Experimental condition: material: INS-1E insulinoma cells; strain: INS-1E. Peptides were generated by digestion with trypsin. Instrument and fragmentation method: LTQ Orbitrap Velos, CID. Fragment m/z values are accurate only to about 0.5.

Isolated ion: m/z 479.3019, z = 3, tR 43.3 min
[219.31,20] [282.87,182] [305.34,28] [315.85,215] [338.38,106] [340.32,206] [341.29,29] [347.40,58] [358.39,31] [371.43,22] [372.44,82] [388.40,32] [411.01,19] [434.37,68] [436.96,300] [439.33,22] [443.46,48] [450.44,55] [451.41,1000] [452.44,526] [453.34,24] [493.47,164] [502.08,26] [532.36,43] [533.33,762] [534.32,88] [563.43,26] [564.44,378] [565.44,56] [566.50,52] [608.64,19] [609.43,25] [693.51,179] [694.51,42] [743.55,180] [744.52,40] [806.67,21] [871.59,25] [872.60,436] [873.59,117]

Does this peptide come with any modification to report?
Yes, it has an iTRAQ 8-plex tag on the N-terminus and an iTRAQ 8-plex tag on K7.

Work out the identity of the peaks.
y2++	282.87
b3++	315.85
y3++	347.40
b4++	372.44
b5++	436.96
y5-H2O++	443.46
y1	451.41
y6++	502.08
b2	533.33
b2 isotope	534.32
y2	564.44
y2 isotope	565.44
y3	693.51
y3 isotope	694.51
b4	743.55
b4 isotope	744.52
y4	806.67
b5	872.60
b5 isotope	873.59

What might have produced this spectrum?
  [iTRAQ8plex]-EVPIEIK[iTRAQ8plex]: 99%

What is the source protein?
Acyl-coenzyme A thioesterase 8 (Acot8, Q8VHK0, Rattus norvegicus), residues 183 to 189.

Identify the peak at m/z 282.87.
The signal at m/z 282.87 is annotated y2++: the last 2 residues (IK), charge 2+.

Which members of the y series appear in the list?
y1, y2, y3, y4 and y6.